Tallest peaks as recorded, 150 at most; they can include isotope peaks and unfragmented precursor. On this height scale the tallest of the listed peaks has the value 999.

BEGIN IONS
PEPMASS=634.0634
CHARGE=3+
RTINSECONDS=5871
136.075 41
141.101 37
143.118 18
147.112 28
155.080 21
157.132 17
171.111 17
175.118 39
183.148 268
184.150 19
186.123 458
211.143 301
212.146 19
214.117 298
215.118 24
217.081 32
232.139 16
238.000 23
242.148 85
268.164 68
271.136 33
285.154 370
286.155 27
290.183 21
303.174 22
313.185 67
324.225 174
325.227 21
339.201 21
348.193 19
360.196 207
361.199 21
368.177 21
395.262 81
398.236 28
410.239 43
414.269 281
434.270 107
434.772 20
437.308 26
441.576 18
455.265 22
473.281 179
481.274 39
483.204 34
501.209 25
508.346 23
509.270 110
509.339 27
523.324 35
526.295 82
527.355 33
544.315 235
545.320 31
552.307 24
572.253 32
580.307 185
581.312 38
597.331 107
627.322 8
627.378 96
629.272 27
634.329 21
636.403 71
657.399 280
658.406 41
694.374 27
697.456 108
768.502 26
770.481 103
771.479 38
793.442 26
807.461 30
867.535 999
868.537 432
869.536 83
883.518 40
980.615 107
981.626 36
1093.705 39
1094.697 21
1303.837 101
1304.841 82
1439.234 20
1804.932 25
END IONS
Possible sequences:
* [Carbamidomethyl]-GVALGAAPLLLPLLALGAGR 0.75
Precursor neutral mass: 1899.168 Da
Peak annotations:
internal VA-CO: 143.118
internal VA: 171.111
y1: 175.118
internal PL-CO: 183.148
internal PL-CO isotope: 184.150
a2: 186.123
internal PL: 211.143
internal PL isotope: 212.146
b2: 214.117
b2 isotope: 215.118
y2: 232.139
internal ALG: 242.148
b3: 285.154
b3 isotope: 286.155
y3: 303.174
internal ALGA: 313.185
internal PLL: 324.225
internal PLL isotope: 325.227
y4: 360.196
y4 isotope: 361.199
internal APLL: 395.262
b4: 398.236
y9++: 434.270
y9++ isotope: 434.772
internal PLLL: 437.308
y5: 473.281
internal PLLAL: 508.346
b6: 526.295
y6: 544.315
y6 isotope: 545.320
b7: 597.331
y7: 657.399
y7 isotope: 658.406
y8: 770.481
y8 isotope: 771.479
b9: 807.461
y9: 867.535
y9 isotope: 868.537
y9 2nd isotope: 869.536
y10: 980.615
y10 isotope: 981.626
y11: 1093.705
y13: 1303.837
y13 isotope: 1304.841

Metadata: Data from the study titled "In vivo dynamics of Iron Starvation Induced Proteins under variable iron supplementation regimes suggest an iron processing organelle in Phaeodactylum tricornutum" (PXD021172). Organism(s): Phaeodactylum tricornutum. Conditions of this sample: material: cells. Enzymatic digestion was performed using trypsin. Source instrument: Q Exactive Plus.